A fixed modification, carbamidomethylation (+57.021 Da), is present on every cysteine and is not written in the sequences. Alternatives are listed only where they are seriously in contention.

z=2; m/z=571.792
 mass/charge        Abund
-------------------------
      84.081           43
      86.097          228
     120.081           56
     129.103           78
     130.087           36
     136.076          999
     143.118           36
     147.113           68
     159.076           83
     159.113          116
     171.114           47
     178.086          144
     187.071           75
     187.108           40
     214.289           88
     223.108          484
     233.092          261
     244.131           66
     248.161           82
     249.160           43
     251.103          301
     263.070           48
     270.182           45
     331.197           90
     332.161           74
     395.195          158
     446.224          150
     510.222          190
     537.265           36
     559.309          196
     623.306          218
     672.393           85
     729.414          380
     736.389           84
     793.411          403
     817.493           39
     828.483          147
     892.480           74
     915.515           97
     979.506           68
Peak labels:
136.076 Y immonium
223.108 a2+
793.411 y7+
729.414 y7-CH4SO+
251.103 b2+
233.092 b2-H2O+
86.097 L/I immonium
623.306 y5+
559.309 y5-CH4SO+
510.222 y4+
395.195 y3+
446.224 y4-CH4SO+
828.483 y8-CH4SO+
159.113 internal SV-CO
915.515 y9-CH4SO+
331.197 y3-CH4SO+
672.393 y6-CH4SO+
736.389 y6+
248.161 y2+
129.103 y1-H2O+
892.480 y8+
332.161 b3-H2O+
979.506 y9+
147.113 y1+
244.131 internal SVG
263.070 internal DM[+15.9949]
171.114 internal GL
270.182 internal VGL
84.081 K-NH3 immonium
187.108 internal SV
130.087 y1-NH3+
143.118 internal GL-CO
Top hit: YSVGLLDM[+15.9949]TK
How sure: almost certain, 99%
PTMs: oxidation on M8; Chemical formula: C50H83N11O17S; Calculated mass: 1141.5689 Da; Cleavages seen: 9 of 9; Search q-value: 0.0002

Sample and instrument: Species in the dataset: Bos taurus and Mus musculus. Conditions of this sample: material: retina serial section; section number: 2. Proteins were digested with trypsin. Data were collected with HCD fragmentation on Q Exactive HF.